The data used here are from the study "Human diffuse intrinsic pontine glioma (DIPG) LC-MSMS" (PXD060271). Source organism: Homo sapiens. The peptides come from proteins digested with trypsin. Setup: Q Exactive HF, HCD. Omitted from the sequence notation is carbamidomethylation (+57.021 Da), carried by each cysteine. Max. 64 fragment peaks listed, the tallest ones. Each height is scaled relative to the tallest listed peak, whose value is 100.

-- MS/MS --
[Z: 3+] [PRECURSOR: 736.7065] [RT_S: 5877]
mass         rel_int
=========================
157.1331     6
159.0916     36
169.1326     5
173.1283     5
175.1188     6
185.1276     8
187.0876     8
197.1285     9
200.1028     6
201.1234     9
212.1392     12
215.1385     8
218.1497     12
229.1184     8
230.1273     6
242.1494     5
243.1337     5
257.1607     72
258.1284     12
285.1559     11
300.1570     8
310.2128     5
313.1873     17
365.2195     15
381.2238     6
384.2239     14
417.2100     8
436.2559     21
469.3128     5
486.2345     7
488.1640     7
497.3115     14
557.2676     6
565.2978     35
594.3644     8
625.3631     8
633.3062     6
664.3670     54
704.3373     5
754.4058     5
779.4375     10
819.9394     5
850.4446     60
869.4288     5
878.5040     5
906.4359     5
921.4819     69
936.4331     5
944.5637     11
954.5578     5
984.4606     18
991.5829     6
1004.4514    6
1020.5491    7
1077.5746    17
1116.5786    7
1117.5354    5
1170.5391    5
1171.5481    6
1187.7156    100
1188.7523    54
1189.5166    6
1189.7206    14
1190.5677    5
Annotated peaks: y2 +AK (218.1497), y3 +F (365.2195), y4 +A (436.2559), y5 +E (565.2978), y6 +V (664.3670), y7 +W (850.4446), y8 +A (921.4819), y9 +V (1020.5491), y10 +G (1077.5746), b2 +LA (185.1276), b3 +Q (313.1873), b4 +A (384.2239), b5 +L (497.3115), b6 +Q (625.3631), b7 +E (754.4058), b8 +D (869.4288), b9 +D (984.4606), y2-NH3 (201.1234), y7-NH3²⁺ (417.2100), b11-H2O (1170.5391), a2 (157.1331), a5 (469.3128), internal AQ (200.1028), internal VE (229.1184), internal LQ (242.1494), internal VEA (300.1570), internal AWVE (486.2345), internal QEDD (488.1640), Imm-W (159.0916), b11-H2O+i (1171.5481)
Peptide candidates:
1. LAQALQEDDFGVAWVEAFAK, 99%
Mods: none | Formula: C102H150N24O31 | Precursor mass error: +3.5 ppm | Explained intensity: 53% | Precursor neutral mass: 2207.098 Da